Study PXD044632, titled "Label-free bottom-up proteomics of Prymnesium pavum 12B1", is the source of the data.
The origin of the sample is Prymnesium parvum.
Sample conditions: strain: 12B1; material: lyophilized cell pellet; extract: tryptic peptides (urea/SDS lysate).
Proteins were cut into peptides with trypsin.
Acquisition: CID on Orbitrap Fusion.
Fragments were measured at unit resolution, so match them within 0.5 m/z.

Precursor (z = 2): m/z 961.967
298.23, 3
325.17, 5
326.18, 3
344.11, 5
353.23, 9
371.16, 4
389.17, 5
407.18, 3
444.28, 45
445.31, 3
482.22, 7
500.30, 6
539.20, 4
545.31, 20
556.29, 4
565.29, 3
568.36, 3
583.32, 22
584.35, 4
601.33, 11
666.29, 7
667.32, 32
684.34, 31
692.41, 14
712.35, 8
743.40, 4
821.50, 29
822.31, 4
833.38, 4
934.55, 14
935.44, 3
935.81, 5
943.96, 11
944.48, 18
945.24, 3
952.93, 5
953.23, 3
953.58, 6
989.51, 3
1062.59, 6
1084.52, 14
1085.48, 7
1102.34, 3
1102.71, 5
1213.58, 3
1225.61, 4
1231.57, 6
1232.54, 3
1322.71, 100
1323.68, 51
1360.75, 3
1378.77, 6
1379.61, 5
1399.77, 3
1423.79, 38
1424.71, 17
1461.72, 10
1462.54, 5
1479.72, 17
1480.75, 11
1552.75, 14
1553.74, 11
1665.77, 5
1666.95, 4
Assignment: EQIETPYQIEFTPAEK (99%)
Formula: C87H131N19O30; Theoretical neutral mass: 1921.9309 Da; Intensity explained: 75%; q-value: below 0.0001; Source protein: 2-oxoglutarate dehydrogenase, mitochondrial (AB1Y20_005154, A0AB34J521); Species: Prymnesium parvum; Neutral mass: 1921.919 Da; Stretches of unproven order: E1-Q2, P13-K16
Peak annotations:
- 353.23: b3-H2O
- 371.16: b3
- 444.28: y4
- 445.31: y4 iso1
- 482.22: b4-H2O
- 500.30: b4
- 545.31: y5
- 583.32: b5-H2O
- 601.33: b5
- 692.41: y6
- 712.35: y12++
- 821.50: y7
- 822.31: y7 iso1
- 934.55: y8
- 935.44: y8 iso1
- 952.93: precursor-H2O++
- 989.51: b8
- 1062.59: y9
- 1084.52: b9-H2O
- 1102.71: b9
- 1213.58: b10-H2O
- 1225.61: y10
- 1231.57: b10
- 1232.54: b10 iso1
- 1322.71: y11
- 1323.68: y11 iso1
- 1360.75: b11-H2O
- 1378.77: b11
- 1379.61: b11 iso1
- 1423.79: y12
- 1424.71: y12 iso1
- 1461.72: b12-H2O
- 1462.54: b12-H2O iso1
- 1479.72: b12
- 1480.75: b12 iso1
- 1552.75: y13
- 1553.74: y13 iso1
- 1665.77: y14
- 1666.95: y14 iso1